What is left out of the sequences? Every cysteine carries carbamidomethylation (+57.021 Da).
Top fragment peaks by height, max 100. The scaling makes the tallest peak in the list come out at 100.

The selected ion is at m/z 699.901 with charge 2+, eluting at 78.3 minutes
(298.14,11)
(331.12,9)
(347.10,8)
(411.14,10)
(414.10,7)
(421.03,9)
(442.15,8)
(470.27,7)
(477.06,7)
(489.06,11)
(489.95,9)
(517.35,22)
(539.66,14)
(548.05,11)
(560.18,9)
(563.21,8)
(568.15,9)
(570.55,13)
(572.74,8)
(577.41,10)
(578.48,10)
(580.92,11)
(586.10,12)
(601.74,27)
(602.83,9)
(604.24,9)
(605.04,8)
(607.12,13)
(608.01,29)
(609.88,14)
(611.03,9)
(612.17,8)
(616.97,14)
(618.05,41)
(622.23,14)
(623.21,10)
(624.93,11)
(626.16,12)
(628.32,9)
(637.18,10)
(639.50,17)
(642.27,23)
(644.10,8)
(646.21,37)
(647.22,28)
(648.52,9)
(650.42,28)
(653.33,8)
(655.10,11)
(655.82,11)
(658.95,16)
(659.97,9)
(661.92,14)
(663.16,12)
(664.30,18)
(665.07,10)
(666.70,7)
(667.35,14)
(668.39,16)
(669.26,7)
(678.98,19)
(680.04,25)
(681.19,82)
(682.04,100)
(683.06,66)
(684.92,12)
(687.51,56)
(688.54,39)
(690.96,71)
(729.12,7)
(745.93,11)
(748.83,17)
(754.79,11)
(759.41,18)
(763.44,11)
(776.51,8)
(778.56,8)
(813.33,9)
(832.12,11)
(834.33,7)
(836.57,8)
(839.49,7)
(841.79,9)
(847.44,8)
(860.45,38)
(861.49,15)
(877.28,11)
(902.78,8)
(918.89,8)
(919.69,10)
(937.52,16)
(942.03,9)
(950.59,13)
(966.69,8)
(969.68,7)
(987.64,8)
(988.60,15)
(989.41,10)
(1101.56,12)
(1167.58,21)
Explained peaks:
331.12: y3 +VGR
517.35: y5 +DA
646.21: y6 +E
759.41: y7 +L
860.45: y8 +T
988.60: y9 +Q
1101.56: y10 +L
608.01: y11++ +L
298.14: b3 +ALL
411.14: b4 +L
1167.58: b11
969.68: a9
690.96: prec-H2O++
861.49: y8 isotope
989.41: y9 isotope
Plausible peptides:
* ALLLQTLEDAVGR	99%
Explained intensity: 20% | Bond coverage: 9 of 12 | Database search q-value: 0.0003 | Residues the ladder does not order: A1-L2, D9-A10, G12-R13

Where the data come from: Digestion was done with trypsin. Dissociation method: CID. Expect fragment mass errors of up to 0.5 m/z.